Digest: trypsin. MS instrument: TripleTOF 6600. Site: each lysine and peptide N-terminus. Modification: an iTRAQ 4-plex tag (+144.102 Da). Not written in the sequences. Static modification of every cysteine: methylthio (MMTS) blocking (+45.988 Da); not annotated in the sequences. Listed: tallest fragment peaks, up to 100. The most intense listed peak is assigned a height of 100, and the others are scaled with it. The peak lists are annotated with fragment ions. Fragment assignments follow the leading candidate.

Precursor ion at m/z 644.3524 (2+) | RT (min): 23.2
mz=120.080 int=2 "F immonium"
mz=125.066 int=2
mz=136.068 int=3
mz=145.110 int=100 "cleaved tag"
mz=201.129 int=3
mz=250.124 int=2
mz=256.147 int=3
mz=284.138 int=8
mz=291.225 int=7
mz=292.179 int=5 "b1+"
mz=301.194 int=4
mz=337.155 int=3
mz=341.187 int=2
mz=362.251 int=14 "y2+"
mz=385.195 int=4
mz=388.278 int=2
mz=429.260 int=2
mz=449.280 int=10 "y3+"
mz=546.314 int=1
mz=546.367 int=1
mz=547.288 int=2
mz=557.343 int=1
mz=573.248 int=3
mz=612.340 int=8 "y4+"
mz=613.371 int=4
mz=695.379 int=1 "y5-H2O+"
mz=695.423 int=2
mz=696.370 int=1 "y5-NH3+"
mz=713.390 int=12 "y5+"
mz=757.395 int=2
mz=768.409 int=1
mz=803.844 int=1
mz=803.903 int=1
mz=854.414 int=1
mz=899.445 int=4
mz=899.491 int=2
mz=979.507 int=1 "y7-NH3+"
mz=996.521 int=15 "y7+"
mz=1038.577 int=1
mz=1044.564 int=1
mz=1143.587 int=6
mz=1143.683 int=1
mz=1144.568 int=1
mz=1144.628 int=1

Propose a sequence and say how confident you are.
1. FPWTYSAK	firm

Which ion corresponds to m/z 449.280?
m/z 449.280: y3+, the last 3 residues (SAK), charge 1+.

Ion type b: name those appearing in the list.
b1.

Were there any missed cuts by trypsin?
Zero missed sites.